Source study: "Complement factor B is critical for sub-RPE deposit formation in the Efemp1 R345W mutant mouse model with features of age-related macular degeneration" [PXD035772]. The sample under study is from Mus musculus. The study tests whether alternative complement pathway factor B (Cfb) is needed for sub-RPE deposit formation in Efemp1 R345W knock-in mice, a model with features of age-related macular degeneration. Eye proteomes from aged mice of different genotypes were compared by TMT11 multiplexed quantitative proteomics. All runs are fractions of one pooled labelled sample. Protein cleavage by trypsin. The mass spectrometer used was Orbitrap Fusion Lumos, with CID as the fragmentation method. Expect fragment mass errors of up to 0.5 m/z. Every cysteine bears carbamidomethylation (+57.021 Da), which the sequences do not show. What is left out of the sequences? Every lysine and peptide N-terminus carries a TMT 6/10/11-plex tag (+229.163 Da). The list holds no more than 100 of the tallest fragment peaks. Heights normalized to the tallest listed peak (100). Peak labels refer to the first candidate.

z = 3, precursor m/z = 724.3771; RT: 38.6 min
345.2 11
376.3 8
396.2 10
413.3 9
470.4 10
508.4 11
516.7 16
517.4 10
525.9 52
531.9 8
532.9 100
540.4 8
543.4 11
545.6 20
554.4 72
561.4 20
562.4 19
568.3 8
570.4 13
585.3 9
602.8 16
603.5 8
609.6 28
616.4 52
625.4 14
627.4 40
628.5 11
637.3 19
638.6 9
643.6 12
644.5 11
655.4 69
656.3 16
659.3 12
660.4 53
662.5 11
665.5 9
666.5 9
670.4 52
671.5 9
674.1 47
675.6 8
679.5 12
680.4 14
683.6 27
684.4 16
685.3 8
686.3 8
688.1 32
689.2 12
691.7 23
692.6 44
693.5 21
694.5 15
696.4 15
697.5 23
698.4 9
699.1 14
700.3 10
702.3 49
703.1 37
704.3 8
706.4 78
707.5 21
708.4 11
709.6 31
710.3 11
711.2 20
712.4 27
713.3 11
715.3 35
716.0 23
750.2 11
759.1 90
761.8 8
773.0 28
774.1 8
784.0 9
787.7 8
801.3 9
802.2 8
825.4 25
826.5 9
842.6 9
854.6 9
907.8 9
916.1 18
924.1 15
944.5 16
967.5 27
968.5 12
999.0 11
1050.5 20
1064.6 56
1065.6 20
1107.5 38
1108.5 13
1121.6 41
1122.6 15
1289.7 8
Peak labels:
345.2	y3+
570.4	y5+
627.4	y6+
854.6	y9+
967.5	y10+
1064.6	y11+
532.9	y11++
1121.6	y12+
561.4	y12++
625.4	y13++
674.1	y14++
702.3	y15++
759.1	y16++
568.3	b4+
655.4	b5+
825.4	b7+
413.3	b7++
1050.5	b9+
525.9	b9++
1107.5	b10+
554.4	b10++
602.8	b11++
659.3	b12++
688.1	b13++
773.0	b15++
999.0	b20++
637.3	b5-H2O+
396.2	a2+
540.4	a4+
628.5	y6+ isotope
656.3	b5+ isotope
826.5	b7+ isotope
968.5	y10+ isotope
1065.6	y11+ isotope
1108.5	b10+ isotope
1122.6	y12+ isotope
Peptide candidates:
1. GHSGSP(ox)GPQGPP(ox)GAVGPQGLR	fair, 75%